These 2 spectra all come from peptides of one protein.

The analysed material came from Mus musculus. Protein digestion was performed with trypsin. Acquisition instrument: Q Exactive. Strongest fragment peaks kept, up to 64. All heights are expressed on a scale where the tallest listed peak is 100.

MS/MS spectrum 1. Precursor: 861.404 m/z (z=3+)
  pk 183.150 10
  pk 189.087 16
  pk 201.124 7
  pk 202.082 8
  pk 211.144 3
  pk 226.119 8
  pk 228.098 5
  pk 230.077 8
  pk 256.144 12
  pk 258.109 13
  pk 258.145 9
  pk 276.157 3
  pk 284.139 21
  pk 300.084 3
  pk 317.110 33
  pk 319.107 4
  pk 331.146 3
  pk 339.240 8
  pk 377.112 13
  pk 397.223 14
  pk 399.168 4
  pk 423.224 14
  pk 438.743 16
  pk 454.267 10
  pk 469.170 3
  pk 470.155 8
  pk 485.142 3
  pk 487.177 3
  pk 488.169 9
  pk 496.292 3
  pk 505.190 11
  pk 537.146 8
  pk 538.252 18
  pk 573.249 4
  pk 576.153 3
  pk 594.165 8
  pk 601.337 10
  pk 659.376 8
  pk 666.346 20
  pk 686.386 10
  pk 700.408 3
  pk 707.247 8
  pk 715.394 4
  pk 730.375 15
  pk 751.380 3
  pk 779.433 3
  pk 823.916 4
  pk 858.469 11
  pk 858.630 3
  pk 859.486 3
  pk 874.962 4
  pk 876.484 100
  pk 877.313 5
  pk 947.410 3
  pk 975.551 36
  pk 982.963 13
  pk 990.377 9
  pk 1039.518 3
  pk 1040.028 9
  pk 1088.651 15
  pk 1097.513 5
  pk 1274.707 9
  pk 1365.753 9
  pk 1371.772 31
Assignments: 276.157 y_2+ +EK, 423.224 y_3+ +F, 538.252 y_4+ +D, 666.346 y_5+ +K, 779.433 y_6+ +I, 876.484 y_7+ +P, 438.743 y_7++, 975.551 y_8+ +V, 1088.651 y_9+ +I, 1274.707 y_10+ +W, 1371.772 y_11+ +P, 686.386 y_11++, 823.916 y_13++ +C(+57.02)D, 982.963 y_16++ +GC(+57.02)T, 1039.518 y_17++ +L, 189.087 b_2+ +ST, 505.190 b_5+ +SND, 258.145 y_2-H2O+, 858.469 y_7-H2O+, 258.109 b_3-H2O+, 487.177 b_5-H2O+, 488.169 b_5-NH3+, 183.150 PI-CO internal, 202.082 SN internal, 211.144 PI internal, 230.077 ND internal, 256.144 PW-CO internal, 284.139 PW internal, 317.110 SND internal, 319.107 GC(+57.02)T internal, 331.146 LGC(+57.02) internal, 339.240 PIK internal, 377.112 TC(+57.02)D internal, 397.223 PWI internal, 399.168 DPW internal, 454.267 PIKD internal, 496.292 PWIV internal, 537.146 C(+57.02)TC(+57.02)D internal, 601.337 PIKDF internal, 730.375 PIKDFE internal
Proposed peptide: STSNDLGC(+57.02)TC(+57.02)DPWIVPIKDFEK
Conf.: 99%
Alternative assignments: -

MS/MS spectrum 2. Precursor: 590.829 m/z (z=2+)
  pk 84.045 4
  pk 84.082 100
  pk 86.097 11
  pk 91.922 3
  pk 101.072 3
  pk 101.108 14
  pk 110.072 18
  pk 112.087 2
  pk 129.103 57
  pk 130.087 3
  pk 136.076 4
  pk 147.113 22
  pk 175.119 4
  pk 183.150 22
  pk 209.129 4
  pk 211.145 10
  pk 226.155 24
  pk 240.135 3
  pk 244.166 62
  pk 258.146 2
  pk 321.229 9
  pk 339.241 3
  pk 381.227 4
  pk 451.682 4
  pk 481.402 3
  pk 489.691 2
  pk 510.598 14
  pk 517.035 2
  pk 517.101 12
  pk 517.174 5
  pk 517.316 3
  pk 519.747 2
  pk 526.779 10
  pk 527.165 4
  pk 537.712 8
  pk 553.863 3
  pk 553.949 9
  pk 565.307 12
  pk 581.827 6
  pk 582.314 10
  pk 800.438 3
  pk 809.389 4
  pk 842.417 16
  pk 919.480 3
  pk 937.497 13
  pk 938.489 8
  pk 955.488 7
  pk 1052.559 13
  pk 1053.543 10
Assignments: 147.113 y_1+ +K, 244.166 y_2+ +P, 381.227 y_3+ +H, 565.307 y_5+ +PS, 842.417 y_7+ +YN, 955.488 y_8+ +I, 1052.559 y_9+ +P, 526.779 y_9++, 226.155 b_2+ +KP, 339.241 b_3+ +I, 800.438 b_7+, 937.497 b_8+ +H, 129.103 y_1-H2O+, 130.087 y_1-NH3+, 938.489 y_8-NH3+, 209.129 b_2-NH3+, 321.229 b_3-H2O+, 919.480 b_8-H2O+, 101.108 a_1+, 581.827 p-H2O++, 582.314 p-NH3++, 183.150 PI-CO internal, 211.145 PI internal, 84.082 immonium K-NH3, 86.097 immonium L/I, 110.072 immonium H, 136.076 immonium Y
Proposed peptide: KPIYNPSHPK
Conf.: 99%
Alternative assignments: -

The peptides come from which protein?
Ectonucleotide pyrophosphatase/phosphodiesterase family member 1 (Enpp1, P06802).

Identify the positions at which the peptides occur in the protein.
KPIYNPSHPK (579-588), STSNDLGCTCDPWIVPIKDFEK (600-621).

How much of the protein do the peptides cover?
Out of 906 residues, 32; that is 4%.